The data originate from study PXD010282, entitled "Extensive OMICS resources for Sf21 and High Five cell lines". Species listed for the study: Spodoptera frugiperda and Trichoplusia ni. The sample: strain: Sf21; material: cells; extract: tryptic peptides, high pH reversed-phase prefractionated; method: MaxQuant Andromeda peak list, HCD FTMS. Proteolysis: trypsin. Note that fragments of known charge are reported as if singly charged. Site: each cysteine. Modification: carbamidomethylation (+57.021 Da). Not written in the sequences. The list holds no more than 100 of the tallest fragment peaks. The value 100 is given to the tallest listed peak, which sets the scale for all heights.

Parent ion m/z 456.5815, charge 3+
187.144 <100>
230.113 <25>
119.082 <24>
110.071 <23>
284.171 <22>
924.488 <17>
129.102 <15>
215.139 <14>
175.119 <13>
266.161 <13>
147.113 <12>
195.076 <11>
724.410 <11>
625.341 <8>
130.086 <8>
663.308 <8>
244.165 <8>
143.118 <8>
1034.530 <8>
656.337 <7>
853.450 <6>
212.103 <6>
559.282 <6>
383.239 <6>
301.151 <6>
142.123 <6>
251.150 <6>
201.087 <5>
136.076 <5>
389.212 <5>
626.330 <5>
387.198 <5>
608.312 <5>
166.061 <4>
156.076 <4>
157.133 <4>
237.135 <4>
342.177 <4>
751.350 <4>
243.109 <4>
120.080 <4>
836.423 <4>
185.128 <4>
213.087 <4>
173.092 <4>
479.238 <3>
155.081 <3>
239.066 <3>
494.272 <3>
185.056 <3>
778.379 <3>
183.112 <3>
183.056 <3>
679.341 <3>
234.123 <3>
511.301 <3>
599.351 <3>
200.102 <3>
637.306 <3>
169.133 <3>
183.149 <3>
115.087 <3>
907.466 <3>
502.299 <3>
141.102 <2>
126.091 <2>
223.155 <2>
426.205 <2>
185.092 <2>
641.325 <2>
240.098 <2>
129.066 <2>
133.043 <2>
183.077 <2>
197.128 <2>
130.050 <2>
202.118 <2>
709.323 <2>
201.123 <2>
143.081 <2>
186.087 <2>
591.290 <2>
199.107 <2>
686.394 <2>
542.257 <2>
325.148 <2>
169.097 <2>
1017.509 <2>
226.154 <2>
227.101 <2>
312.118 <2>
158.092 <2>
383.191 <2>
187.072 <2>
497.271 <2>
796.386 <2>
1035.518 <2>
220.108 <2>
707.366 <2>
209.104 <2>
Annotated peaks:
147.113  y_1 +K
284.171  y_2 +H
383.239  y_3 +V
511.301  y_4 +Q
625.341  y_5 +N
724.410  y_6 +V
853.450  y_7 +E
924.488  y_8 +A
215.139  b_2 +TL
129.102  y_1-H2O
130.086  y_1-NH3
266.161  y_2-H2O
494.272  y_4-NH3
608.312  y_5-NH3
836.423  y_7-NH3
907.466  y_8-NH3
1034.530  y_9-H2O
1035.518  y_9-NH3
197.128  b_2-H2O
497.271  b_5-H2O
187.144  a_2
173.092  int. AE-CO
183.077  int. AE-H2O
200.102  int. QA
201.087  int. AE
202.118  int. TQ-CO
212.103  int. TQ-H2O
230.113  int. TQ
237.135  int. VH
243.109  int. NQ
301.151  int. TQA
342.177  int. VNQ
479.238  int. NQVH
110.071  imm(H)
Peptide matches:
* TLTQAEVNQVHK, probability 99%
Calculated monoisotopic mass: 1366.7205 Da
Mass error: +1.6 ppm
Matched intensity: 59%
Cleavages seen: 9 of 11
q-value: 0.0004
Order taken from the database: T1-L2, T3-Q4